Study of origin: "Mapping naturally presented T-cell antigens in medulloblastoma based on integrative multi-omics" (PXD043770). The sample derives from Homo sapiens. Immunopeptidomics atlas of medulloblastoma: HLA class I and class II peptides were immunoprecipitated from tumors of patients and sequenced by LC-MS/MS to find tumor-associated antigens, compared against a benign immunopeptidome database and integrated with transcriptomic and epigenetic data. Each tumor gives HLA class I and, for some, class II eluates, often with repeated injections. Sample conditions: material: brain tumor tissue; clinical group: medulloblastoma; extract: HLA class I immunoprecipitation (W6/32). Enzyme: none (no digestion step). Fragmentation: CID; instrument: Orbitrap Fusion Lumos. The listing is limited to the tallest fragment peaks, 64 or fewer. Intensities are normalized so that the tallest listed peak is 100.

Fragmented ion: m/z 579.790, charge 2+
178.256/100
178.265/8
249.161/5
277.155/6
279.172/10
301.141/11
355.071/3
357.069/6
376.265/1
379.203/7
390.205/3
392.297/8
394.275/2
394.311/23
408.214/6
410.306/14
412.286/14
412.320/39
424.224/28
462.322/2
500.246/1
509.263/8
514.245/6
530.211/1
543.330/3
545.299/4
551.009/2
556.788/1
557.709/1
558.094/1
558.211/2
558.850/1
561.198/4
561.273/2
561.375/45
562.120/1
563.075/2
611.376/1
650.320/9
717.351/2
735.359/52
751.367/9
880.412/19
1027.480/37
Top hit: YLFPETEFI
Assignment confidence: high, 99%
Mods: none; Theoretical neutral mass: 1157.5645 Da; Bond coverage: 6 of 8; Organism: Homo sapiens; Stretches of unproven order: Y1-L2, P4-E5
Peak assignments: a2 = 249.161 | b2 = 277.155 | y2 = 279.172 | y3-H2O = 390.205 | y3 = 408.214 | b3 = 424.224 | y4 = 509.263 | b5 = 650.320 | y6-H2O = 717.351 | y6 = 735.359 | b6 = 751.367 | b7 = 880.412 | b8 = 1027.480